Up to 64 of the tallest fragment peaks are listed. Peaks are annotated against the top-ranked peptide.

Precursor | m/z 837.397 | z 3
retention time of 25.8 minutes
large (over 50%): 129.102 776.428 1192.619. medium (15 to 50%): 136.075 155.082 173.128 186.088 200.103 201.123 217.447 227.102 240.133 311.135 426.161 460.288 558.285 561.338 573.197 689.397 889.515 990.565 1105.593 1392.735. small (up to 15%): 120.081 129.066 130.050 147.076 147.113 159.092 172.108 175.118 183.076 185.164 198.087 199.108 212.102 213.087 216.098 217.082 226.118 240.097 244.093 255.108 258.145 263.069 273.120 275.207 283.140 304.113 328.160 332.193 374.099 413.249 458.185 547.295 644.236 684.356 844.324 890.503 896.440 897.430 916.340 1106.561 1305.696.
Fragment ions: 147.113 -> y1 +K, 275.207 -> y2 +K, 460.288 -> y4 +GQ, 561.338 -> y5 +T, 689.397 -> y7 +GA, 776.428 -> y8 +S, 889.515 -> y9 +L, 990.565 -> y10 +T, 1105.593 -> y11 +D, 1192.619 -> y12 +S, 1305.696 -> y13 +I, 1392.735 -> y14 +S, 200.103 -> b2 +QA, 328.160 -> b3 +Q, 129.102 -> y1-H2O, 183.076 -> b2-NH3, 311.135 -> b3-NH3, 426.161 -> b4-NH3, 573.197 -> b5-NH3, 644.236 -> b6-NH3, 844.324 -> b8-H2O, 916.340 -> b9-NH3, 172.108 -> a2, 129.066 -> internal AG, 173.128 -> internal SI-CO, 186.088 -> internal NA, 198.087 -> internal QS-H2O, 201.123 -> internal SI, 216.098 -> internal QS, 217.082 -> internal DT, 240.133 -> internal LSG-H2O, 244.093 -> internal QD, 255.108 -> internal ASN-H2O, 258.145 -> internal LSG, 263.069 -> internal DM[+15.9949], 273.120 -> internal ASN, 304.113 -> internal SDT
Best hit: QAQDM[+15.9949]ASNAGQSISDTLSGATGQKK - 99%
Mods: oxidation on M5
Chemical formula: C99H168N32O42S
Theoretical neutral mass: 2509.1715 Da
Explained intensity: 69%
Bonds covered: 14 of 24
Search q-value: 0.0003
Protein: Chaperone/heat shock protein-like protein Hsp12 (AA0117_g7995, A0A177DZ48)
Residues: 77-101
Observed mass: 2509.169 Da
Stretches of unproven order: Q1-A2, D4-Q11, G19-A20, G22-Q23

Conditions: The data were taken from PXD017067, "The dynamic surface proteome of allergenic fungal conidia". Sample details: organism: Alternaria alternata; material: resting conidia. Cleaved with trypsin. Mass spectrometer used: Q Exactive.